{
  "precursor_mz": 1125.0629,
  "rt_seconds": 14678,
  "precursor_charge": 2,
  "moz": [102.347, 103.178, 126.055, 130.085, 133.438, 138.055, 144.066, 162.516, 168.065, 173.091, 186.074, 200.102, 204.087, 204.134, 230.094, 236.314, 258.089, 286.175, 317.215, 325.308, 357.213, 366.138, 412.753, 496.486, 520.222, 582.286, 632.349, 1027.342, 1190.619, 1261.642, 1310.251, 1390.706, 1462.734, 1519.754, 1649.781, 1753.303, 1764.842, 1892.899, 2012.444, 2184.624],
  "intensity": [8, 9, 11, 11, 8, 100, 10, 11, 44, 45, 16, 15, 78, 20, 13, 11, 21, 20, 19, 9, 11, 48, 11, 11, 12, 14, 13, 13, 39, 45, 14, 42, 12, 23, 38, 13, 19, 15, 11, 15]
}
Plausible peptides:
- TALAQNMQEASTQLEDSLLGK selected as M+1 (prob. 85%)
Elemental formula: C93H158N26O36S; Theoretical neutral mass: 2247.1053 Da; Matched intensity: 36%; Bond coverage: 10 of 20; From protein: Rho GTPase-activating protein 17 (ARHGAP17, Q68EM7); Location: 72-92
Ion assignments: 130.085 (y1-NH3) | 173.091 (b2) | 204.134 (y2) | 286.175 (b3) | 317.215 (y3) | 357.213 (b4) | 582.286 (b6-NH3) | 632.349 (y6) | 1190.619 (y11) | 1261.642 (y12) | 1390.706 (y13) | 1649.781 (y15)

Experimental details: organism=Homo sapiens. Recorded for this sample: fraction: 06. Fragmentation was carried out by HCD.